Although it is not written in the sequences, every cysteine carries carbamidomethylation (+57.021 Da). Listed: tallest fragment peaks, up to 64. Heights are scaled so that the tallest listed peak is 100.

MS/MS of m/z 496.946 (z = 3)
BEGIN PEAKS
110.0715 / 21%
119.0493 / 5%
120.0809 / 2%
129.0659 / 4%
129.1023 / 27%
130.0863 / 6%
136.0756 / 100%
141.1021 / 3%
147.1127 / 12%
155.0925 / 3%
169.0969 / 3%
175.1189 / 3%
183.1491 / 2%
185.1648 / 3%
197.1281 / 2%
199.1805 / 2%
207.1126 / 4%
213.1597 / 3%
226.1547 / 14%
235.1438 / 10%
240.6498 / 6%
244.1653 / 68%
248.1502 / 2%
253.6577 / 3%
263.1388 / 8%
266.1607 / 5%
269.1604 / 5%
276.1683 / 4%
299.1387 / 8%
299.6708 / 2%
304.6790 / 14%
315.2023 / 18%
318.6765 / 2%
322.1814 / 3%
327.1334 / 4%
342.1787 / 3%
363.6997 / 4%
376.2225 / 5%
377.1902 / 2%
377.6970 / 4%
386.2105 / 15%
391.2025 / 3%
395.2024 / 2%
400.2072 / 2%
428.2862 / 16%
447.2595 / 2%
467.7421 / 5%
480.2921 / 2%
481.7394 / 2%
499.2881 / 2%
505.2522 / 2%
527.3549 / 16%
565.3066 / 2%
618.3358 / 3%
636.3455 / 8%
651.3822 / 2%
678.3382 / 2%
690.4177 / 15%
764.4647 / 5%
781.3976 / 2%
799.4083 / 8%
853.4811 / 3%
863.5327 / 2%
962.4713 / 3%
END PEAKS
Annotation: 147.1127: y1 +K, 244.1653: y2 +P, 315.2023: y3 +A, 428.2862: y4 +L, 527.3549: y5 +V, 690.4177: y6 +Y, 853.4811: y7 +Y, 266.1607: b2 +HK, 395.2024: b3 +E, 565.3066: b5 +IG, 636.3455: b6 +A, 318.6765: b6²⁺, 799.4083: b7 +Y, 400.2072: b7²⁺, 962.4713: b8 +Y, 481.7394: b8²⁺, 129.1023: y1-H2O, 130.0863: y1-NH3, 226.1547: y2-H2O, 248.1502: b2-H2O, 377.1902: b3-H2O, 618.3358: b6-H2O, 781.3976: b7-H2O, 391.2025: b7-H2O²⁺, 129.0659: int(GA), 141.1021: int(AP-CO), 169.0969: int(AP), 185.1648: int(VL-CO), 213.1597: int(VL), 235.1438: int(YV-CO), 263.1388: int(YV), 299.1387: int(YY-CO), 327.1334: int(YY), 376.2225: int(YVL), 447.2595: int(YVLA), 110.0715: imm(H), 136.0756: imm(Y)
Top candidate: HKEIGAYYVLAPK
Certainty: 0.99
Mods: none
Formula: C71H109N17O18
Calculated monoisotopic mass: 1487.8136 Da
Intensity explained: 80%
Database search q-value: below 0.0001
From protein: Phosphotransferase enzyme II, A component (VSAL_II0825, B6ES93)
Position in protein: 51-63
Neutral mass: 1487.816 Da
Stretches of unproven order: H1-K2, I4-G5

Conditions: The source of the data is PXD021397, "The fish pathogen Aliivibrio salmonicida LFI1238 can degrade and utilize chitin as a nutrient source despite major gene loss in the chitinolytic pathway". Species: Aliivibrio salmonicida LFI1238. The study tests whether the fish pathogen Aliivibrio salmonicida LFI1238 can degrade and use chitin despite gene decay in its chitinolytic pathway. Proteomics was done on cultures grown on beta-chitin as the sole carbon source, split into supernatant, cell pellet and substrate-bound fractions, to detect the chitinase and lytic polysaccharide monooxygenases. Experimental condition: strain: LFI1238; medium: minimal medium with 1% beta-chitin as sole carbon source; time: mid-exponential phase. Peptides were produced with trypsin as the protease. Spectra from Q Exactive, fragmentation method HCD.